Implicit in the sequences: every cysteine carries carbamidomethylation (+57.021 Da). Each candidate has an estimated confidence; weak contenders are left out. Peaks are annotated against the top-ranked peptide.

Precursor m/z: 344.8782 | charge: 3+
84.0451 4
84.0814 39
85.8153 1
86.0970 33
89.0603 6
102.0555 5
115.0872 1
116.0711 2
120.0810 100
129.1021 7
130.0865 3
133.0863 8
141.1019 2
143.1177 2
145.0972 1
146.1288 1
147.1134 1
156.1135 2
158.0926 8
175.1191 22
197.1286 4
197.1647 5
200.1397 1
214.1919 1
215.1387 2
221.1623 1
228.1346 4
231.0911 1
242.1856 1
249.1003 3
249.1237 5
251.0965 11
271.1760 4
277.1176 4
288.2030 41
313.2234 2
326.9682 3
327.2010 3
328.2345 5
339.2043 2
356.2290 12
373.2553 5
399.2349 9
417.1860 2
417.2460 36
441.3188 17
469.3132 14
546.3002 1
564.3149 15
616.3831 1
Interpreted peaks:
| m/z | ion |
|---|---|
| 175.1191 | y1 |
| 288.2030 | y2 |
| 417.2460 | y3 |
| 564.3149 | y4 |
| 339.2043 | y5(2+) |
| 242.1856 | b2 |
| 356.2290 | b4 |
| 469.3132 | b5 |
| 616.3831 | b6 |
| 158.0926 | y1-NH3 |
| 271.1760 | y2-NH3 |
| 399.2349 | y3-H2O |
| 546.3002 | y4-H2O |
| 141.1019 | b3-H2O(2+) |
| 214.1919 | a2 |
| 328.2345 | a4 |
| 441.3188 | a5 |
| 228.1346 | internal LGG |
| 249.1237 | internal FE-CO |
| 277.1176 | internal FE |
| 84.0451 | E-H2O immonium |
| 84.0814 | K-NH3 immonium |
| 86.0970 | L/I immonium |
| 102.0555 | E immonium |
| 120.0810 | F immonium |
First choice: KLGGIFELR
How sure: 99%
Monoisotopic mass: 1031.6128 Da
Precursor mass error: +0.0 ppm
Explained intensity: 83%
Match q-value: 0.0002
Neutral mass: 1031.613 Da
Residues the ladder does not order: K1-L2

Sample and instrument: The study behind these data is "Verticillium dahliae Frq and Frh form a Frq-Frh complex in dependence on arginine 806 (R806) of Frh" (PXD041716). In terms of species, the sample is from Verticillium dahliae JR2. Mycelia grown 2 days in simulated xylem medium in light; GFP-trap pull-down; chloroform-methanol extraction; trypsin digestion with RapiGest; StageTip cleanup; LC-MS/MS on Q Exactive HF (HCD); MaxQuant/Perseus label-free analysis. Conditions of this sample: strain: JR2; material: mycelium; medium: simulated xylem medium; time: 2 days; extract: GFP pull-down eluate. Digestion enzyme: trypsin. Recorded on Q Exactive HF. Processing: isotope clusters collapsed and converted to charge 1; other peaks left as measured.